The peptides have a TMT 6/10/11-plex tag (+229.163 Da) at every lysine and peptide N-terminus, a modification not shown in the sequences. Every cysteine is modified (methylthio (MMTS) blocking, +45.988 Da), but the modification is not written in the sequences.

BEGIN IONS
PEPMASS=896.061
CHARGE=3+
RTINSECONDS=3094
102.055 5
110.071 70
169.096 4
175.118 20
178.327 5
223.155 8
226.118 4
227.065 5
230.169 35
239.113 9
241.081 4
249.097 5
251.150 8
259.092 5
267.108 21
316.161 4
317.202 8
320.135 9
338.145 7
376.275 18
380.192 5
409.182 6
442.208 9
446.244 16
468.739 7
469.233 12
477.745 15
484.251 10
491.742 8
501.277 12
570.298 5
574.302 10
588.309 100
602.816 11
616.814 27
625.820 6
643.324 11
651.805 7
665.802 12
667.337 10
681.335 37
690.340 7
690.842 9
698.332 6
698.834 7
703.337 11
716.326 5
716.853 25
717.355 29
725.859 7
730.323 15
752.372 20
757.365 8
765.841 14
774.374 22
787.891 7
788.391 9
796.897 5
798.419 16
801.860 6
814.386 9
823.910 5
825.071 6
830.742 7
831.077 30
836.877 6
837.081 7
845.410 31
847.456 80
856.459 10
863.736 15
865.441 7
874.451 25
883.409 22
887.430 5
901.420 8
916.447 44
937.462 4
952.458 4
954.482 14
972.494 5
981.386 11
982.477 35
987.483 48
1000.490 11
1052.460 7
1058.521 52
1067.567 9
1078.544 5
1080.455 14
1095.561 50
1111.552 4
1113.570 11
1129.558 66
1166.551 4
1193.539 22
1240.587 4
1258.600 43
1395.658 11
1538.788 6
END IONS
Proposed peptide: SEQS(+79.97)NGS(+79.97)VLHEAAAAAADSPAGTR
Conf.: 0.99
Formula: C100[13C]4H171N32[15N]O46P2; Monoisotopic mass: 2685.1636 Da; Matched intensity: 54%; Bonds covered: 15 of 23; Protein: Junctophilin-1 (Jph1, Q9ET80); Protein positions: 168-191
Assignments: y_1 (175.118), y_5 (501.277), y_6 (588.309), y_7 (703.337), y_8 (774.374), y_9 (845.410), y_10 (916.447), y_11 (987.483), y_12 (1058.521), y_13 (1129.558), y_14 (1258.600), y_15 (1395.658), y_15^2+ (698.332), b_1 (317.202), b_2 (446.244), b_3 (574.302), y_3-NH3 (316.161), y_5-NH3 (484.251), y_6-H2O (570.298), y_13-H2O (1111.552), y_14-H2O (1240.587), b_4-H3PO4 (643.324), b_5-H3PO4 (757.365), b_6-H3PO4 (814.386), b_7-H3PO4 (981.386), b_8-H3PO4 (1080.455), b_9-H3PO4 (1193.539), b_10-H3PO4^2+ (665.802), b_11-H3PO4^2+ (730.323), b_12-H3PO4^2+ (765.841), b_14-H3PO4^2+ (836.877), int PA (169.096), int LH-CO (223.155), int PAG (226.118), int HE-CO (239.113), int HE-H2O (249.097), int LH (251.150), int HE (267.108), int HEA-H2O (320.135), int HEA (338.145), int LHE (380.192), int HEAA (409.182), immonium E (102.055), immonium H (110.071), tag ion (230.169), y_15^2+ M+1 (698.834)

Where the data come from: Biological source: Mus musculus. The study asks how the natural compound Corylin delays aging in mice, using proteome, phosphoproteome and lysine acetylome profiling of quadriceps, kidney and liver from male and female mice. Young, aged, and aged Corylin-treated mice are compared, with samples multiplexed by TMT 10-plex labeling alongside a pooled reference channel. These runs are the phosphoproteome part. Conditions of this sample: strain: C57BL/6J; material: quadriceps muscle; extract: TiO2 phosphopeptide enrichment (acetyl-lysine flow-through); sex: female; mixed groups: young, aged, aged + Corylin, pooled reference. Enzyme: trypsin. Instrument of acquisition: Orbitrap Fusion Lumos.